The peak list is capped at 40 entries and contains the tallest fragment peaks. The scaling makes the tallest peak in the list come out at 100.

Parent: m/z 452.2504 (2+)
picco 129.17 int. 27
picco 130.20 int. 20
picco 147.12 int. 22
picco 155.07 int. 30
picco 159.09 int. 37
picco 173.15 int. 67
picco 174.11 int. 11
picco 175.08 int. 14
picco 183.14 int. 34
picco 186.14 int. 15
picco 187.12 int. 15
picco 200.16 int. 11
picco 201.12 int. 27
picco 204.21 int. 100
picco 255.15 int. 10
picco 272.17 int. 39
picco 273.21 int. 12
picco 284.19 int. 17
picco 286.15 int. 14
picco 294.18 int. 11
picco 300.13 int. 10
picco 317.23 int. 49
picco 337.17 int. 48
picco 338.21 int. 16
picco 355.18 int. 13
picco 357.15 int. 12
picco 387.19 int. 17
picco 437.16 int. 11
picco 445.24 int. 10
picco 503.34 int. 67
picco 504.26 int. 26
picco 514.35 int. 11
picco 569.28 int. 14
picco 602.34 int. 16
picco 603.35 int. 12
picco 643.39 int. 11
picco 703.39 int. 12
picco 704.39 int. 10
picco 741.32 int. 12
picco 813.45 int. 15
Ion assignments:
* 147.12 = y1
* 204.21 = y2
* 317.23 = y3
* 503.34 = y4
* 602.34 = y5
* 703.39 = y6
* 201.12 = b2
* 129.17 = y1-H2O
* 186.14 = y2-H2O
* 187.12 = y2-NH3
* 183.14 = b2-H2O
* 284.19 = b3-H2O
* 569.28 = b5-H2O
* 173.15 = a2
* 159.09 = imm W
* 504.26 = y4 13C
Matches:
- EATVWIGK (confidence 0.99)
Mods: none
Chemical formula: C42H66N10O12
Intensity explained: 59%
Protein: Nitrogenase molybdenum-iron protein beta chain (nifK, O84930)
Protein's organism: Trichodesmium erythraeum

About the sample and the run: The sample was prepared from Trichodesmium erythraeum IMS101. The sample: strain: IMS101. Protease used: trypsin. Recorded on Orbitrap Fusion. Low-resolution MS/MS; allow 0.5 m/z on fragment masses.